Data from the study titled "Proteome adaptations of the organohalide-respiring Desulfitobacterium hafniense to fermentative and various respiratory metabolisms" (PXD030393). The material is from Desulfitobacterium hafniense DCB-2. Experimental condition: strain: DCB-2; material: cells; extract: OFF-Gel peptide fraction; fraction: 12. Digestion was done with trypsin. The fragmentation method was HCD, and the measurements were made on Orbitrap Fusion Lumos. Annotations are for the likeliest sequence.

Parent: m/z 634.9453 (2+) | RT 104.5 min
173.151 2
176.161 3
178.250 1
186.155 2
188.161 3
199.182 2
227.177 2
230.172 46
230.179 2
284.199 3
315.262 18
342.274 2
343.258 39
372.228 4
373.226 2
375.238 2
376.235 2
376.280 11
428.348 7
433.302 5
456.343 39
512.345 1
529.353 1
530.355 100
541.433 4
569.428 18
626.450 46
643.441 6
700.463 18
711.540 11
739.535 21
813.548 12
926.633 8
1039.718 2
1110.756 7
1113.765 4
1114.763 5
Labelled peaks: y1 at 376.28; y2 at 433.30; y3 at 530.36; y4 at 643.44; y5 at 700.46; y6 at 813.55; y7 at 926.63; b1 at 343.26; b2 at 456.34; b3 at 569.43; b4 at 626.45; b5 at 739.54; y3-18 at 512.35; a1 at 315.26; a2 at 428.35; a3 at 541.43; a5 at 711.54; internal LI-28 at 199.18; internal LI at 227.18; internal LIG at 284.20; cleaved tag at 230.17
Possible peptides:
- (tmt)-LLIGIPGK(tmt) (confident, 99%)
PTMs: a TMT 6/10/11-plex tag on the N-terminus and a TMT 6/10/11-plex tag on K8 | Mass error: +10.0 ppm | Share of listed intensity explained: 90% | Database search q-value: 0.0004 | Taxon: Desulfitobacterium hafniense | Order not shown by the fragments: none